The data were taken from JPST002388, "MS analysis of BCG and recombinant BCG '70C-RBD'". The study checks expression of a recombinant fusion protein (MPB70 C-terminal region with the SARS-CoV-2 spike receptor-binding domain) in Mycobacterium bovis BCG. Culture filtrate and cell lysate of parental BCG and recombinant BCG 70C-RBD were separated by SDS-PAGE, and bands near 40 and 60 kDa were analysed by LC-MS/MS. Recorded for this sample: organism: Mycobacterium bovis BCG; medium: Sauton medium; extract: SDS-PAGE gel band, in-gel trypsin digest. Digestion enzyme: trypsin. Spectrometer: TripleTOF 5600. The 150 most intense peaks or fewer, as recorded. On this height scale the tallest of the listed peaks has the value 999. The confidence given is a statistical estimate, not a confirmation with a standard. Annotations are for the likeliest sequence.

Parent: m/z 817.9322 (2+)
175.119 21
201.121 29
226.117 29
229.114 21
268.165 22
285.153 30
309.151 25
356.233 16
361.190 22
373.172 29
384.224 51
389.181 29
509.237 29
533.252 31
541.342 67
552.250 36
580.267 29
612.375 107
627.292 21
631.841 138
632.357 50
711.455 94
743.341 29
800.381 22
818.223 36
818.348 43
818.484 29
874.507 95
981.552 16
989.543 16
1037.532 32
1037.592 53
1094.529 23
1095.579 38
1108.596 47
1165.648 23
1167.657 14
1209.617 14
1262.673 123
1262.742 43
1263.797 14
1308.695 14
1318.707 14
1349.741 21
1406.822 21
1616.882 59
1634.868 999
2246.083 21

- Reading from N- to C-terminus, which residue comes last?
  Arginine, i.e. R.

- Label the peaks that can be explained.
  175.119 (y1 +R), 541.342 (y5), 612.375 (y6 +A), 711.455 (y7 +V), 874.507 (y8 +Y), 1037.592 (y9 +Y), 1108.596 (y10 +A), 1165.648 (y11 +G), 1262.673 (y12 +P), 631.841 (y12 2+), 1349.741 (y13 +S), 229.114 (b2 +EV), 373.172 (b4 +GS), 1094.529 (b11), 356.233 (y3-NH3), 509.237 (b6-H2O), 580.267 (b7-H2O), 743.341 (b8-H2O), 201.121 (a2), 226.117 (int. PGA), 268.165 (int. VAP), 389.181 (int. PGAY)

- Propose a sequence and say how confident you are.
  EVGSPGAYYVAPAVVR (prob. 99%)

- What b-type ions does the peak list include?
  b2, b4 and b11.

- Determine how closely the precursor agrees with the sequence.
  Calculated m/z: 817.9305; error: +2.1 ppm.

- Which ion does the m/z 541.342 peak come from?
  Assignment for m/z 541.342: y5, i.e. the last 5 residues (PAVVR), charge 1+.

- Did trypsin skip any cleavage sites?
  No missed sites.